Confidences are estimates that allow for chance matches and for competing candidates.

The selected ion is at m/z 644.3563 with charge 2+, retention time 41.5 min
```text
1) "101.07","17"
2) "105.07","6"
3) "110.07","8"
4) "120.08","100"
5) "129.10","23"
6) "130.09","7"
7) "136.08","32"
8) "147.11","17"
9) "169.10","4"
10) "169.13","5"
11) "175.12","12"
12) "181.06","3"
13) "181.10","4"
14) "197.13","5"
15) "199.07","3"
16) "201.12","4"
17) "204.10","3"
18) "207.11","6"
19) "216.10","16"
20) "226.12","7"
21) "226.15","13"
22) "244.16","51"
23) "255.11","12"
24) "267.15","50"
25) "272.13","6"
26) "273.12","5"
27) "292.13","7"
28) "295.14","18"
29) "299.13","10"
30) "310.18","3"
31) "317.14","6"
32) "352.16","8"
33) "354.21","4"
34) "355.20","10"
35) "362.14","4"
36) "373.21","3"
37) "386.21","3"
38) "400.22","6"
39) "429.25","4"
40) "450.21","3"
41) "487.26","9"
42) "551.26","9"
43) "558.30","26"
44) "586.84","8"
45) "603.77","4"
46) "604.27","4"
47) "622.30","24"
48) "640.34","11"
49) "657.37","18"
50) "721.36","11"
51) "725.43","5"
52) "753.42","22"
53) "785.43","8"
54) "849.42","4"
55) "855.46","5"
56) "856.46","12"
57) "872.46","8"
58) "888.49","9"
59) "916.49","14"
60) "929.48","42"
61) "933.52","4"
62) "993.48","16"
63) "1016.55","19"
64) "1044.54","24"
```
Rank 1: DRPSIAIYQPK
Confidence: 99%
Could also be: none close
Modified residues: none | Formula: C58H94N16O17 | Theoretical neutral mass: 1286.6983 Da | Backbone bonds with an ion: 7 of 10 | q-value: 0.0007 | Measured neutral mass: 1286.698 Da | Order taken from the database: P3-A6
Identified fragments: 244.16 y2, 136.08 immonium Y, 1044.54 b9, 129.10 y1-H2O, 753.42 b7, 1016.55 a9, 147.11 y1, 101.07 immonium Q, 916.49 b8, 226.15 y2-H2O, 255.11 b2-NH3, 640.34 b6, 355.20 y3-NH3, 888.49 a8, 352.16 b3-NH3, 586.84 y10 2+, 130.09 y1-NH3, 272.13 b2, 725.43 a7, 354.21 y3-H2O

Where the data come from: The biological material was derived from Drosophila melanogaster. The protease here was trypsin. Instrument: Q Exactive; fragmentation: HCD.